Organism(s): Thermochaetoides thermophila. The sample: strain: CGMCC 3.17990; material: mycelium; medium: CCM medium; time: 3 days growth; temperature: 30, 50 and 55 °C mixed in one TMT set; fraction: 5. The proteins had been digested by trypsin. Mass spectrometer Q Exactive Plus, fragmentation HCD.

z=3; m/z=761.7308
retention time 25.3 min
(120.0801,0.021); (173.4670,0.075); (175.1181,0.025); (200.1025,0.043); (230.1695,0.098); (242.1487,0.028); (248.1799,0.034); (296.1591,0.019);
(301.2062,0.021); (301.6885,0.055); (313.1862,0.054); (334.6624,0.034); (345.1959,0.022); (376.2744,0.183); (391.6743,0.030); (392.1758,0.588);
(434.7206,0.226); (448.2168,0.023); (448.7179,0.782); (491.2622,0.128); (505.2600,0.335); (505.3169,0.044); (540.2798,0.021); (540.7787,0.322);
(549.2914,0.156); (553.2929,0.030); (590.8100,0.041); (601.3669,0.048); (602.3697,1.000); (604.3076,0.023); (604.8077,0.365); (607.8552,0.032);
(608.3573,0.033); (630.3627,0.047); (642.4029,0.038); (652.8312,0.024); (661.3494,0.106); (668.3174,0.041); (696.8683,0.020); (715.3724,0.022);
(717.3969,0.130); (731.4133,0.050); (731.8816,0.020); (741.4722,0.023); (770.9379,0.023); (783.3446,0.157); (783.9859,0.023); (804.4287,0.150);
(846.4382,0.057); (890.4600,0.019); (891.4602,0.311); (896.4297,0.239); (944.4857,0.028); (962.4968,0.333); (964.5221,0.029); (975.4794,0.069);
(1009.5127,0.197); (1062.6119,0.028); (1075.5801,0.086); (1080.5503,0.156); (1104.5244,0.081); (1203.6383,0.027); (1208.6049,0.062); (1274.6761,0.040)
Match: [+229.1629]-DAHDDLIAQLASSDPEK[+229.1629] (prob. 0.99)
Mods: a TMT 6/10/11-plex tag on the N-terminus and a TMT 6/10/11-plex tag on K17 | Elemental formula: C92[13C]8H161N23[15N]2O35 | Monoisotopic mass: 2282.1796 Da | Explained intensity: 80% | Backbone bonds with an ion: 15 of 16 | From protein: Putative FAD binding protein (CTHT_0003860, G0RZR1) | Position in protein: 79-95 | Organism: Chaetomium thermophilum
Annotation: 602.3697 y_3+, 448.7179 b_6++, 392.1758 b_5++, 604.8077 b_9++, 505.2600 b_7++, 962.4968 y_7+, 540.7787 b_8++, 891.4602 y_6+, 896.4297 b_6+, 1009.5127 b_7+, 376.2744 y_1+, 783.3446 b_5+, 1080.5503 b_8+, 804.4287 y_5+, 717.3969 y_4+, 661.3494 b_10++, 230.1695 tag ion, 1075.5801 y_8+, 1208.6049 b_9+, 301.6885 y_3++, 313.1862 internal IAQ, 505.3169 y_2+, 200.1025 internal AQ, 668.3174 b_4+, 1274.6761 y_10+, 334.6624 b_4++, 553.2929 b_3+, 242.1487 internal QL, 944.4857 y_7-H2O+, 1203.6383 y_9+, 652.8312 b_10-NH3++, 345.1959 b_1+, 696.8683 b_11++